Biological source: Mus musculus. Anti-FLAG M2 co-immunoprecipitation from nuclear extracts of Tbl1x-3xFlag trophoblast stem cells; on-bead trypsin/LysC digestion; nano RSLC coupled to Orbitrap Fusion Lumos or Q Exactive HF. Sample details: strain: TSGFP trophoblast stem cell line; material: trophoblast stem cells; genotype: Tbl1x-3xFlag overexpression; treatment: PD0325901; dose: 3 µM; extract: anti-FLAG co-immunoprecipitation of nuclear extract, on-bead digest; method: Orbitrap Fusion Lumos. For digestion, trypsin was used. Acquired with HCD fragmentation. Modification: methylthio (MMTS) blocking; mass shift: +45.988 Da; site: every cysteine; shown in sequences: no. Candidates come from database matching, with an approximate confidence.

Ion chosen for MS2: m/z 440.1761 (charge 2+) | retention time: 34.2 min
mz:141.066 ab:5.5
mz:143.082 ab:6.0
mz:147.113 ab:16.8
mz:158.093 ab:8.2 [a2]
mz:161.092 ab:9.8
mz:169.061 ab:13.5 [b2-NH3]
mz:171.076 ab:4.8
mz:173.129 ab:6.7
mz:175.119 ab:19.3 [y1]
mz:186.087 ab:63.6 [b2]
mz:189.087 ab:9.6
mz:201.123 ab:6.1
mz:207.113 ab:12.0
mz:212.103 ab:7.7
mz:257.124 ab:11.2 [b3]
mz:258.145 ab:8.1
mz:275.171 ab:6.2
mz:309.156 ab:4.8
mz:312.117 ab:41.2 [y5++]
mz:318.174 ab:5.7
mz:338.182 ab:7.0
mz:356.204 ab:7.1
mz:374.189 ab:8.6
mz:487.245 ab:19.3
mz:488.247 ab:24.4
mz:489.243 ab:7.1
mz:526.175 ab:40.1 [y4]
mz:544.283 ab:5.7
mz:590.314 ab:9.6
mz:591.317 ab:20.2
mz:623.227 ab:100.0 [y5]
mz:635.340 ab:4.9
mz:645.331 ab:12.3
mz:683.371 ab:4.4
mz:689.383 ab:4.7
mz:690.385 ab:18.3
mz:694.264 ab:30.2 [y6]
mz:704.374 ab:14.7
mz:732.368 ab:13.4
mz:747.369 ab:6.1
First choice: ANAPSCDR
Assignment confidence: 0.99
Calculated monoisotopic mass: 878.3375 Da; Species: Mus musculus